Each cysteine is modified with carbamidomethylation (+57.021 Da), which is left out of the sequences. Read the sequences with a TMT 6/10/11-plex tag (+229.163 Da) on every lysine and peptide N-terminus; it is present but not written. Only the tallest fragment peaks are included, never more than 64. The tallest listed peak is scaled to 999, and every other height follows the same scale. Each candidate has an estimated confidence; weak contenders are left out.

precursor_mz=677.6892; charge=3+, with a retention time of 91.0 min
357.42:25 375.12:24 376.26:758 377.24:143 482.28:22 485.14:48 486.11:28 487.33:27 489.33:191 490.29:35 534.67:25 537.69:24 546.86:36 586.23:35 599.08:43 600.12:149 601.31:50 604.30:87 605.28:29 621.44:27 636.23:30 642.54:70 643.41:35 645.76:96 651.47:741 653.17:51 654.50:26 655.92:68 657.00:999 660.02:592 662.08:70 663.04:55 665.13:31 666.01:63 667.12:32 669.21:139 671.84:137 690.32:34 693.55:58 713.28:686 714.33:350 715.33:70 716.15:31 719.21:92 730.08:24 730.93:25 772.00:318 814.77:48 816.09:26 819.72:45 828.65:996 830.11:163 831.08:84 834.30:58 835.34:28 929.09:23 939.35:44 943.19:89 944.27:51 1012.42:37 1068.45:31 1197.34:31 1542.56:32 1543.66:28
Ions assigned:
376.26,y1 +K
489.33,y2 +L
604.30,y3 +D
719.21,y4 +D
834.30,y5 +D
482.28,y6²⁺ +E
546.86,y7²⁺ +E
660.02,y9²⁺ +PE
600.12,b3 +EQL
713.28,b4 +L
939.35,b6 +PE
1068.45,b7 +E
534.67,b7²⁺
1197.34,b8 +E
657.00,b9²⁺ +D
1542.56,b11 +DD
772.00,b11²⁺
828.65,b12²⁺ +L
586.23,y3-H2O
671.84,p-H2O³⁺
377.24,y1 iso1
490.29,y2 iso1
601.31,b3 iso1
605.28,y3 iso1
835.34,y5 iso1
1543.66,b11 iso1
Proposed peptide: EQLLPEEEDDDLK
Estimated probability: 99%
Mods: only the fixed ones
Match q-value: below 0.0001
Source protein: Leucine-rich repeat and calponin homology domain-containing protein 2 (Lrch2, Q3UMG5)
Protein positions: 464-476
Species: Mus musculus
Neutral mass: 2030.046 Da

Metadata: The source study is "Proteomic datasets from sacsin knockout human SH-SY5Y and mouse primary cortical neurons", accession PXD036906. Material from Mus musculus was analysed. Proteolysis: trypsin. Fragmentation by CID. The fragment scans are low resolution (about ±0.5 m/z).